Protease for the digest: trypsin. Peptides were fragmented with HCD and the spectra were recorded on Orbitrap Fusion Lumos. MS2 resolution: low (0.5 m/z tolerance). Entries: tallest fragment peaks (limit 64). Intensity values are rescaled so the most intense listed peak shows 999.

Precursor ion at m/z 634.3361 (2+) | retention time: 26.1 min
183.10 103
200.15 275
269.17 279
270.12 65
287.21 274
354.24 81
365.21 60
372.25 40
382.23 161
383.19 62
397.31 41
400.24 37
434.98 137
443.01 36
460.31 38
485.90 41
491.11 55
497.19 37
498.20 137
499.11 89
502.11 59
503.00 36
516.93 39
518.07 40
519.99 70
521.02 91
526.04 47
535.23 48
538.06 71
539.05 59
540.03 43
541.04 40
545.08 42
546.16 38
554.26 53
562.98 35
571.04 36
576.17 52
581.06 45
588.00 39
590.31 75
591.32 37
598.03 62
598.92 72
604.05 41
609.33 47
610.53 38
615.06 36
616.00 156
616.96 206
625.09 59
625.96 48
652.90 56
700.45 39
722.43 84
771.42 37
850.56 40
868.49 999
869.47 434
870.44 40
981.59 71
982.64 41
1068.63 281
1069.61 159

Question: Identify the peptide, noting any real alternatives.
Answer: AQSLPASDTHLK (prob. 99%)

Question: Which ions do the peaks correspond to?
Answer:
y8: 868.49
y8+i: 869.47
y10: 1068.63
b3-H2O: 269.17
b2: 200.15
b3: 287.21
b4-H2O: 382.23
y10+i: 1069.61
y8²⁺: 434.98
y4: 498.20
b2-NH3: 183.10
y11²⁺: 598.92
y9: 981.59
y3: 397.31
y9+i: 982.64
y8-H2O: 850.56
a4: 372.25
y6: 700.45
b4: 400.24
y7: 771.42

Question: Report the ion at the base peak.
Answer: The m/z 868.49 peak is y8, meaning the last 8 residues (PASDTHLK), charge 1+.

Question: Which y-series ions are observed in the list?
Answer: y3, y4, y6, y7, y8, y9, y10 and y11.

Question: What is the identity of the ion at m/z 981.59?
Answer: m/z: 981.59 | Ion: y9 | Description: the last 9 residues (LPASDTHLK), charge 1+

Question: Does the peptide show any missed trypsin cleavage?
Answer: Zero.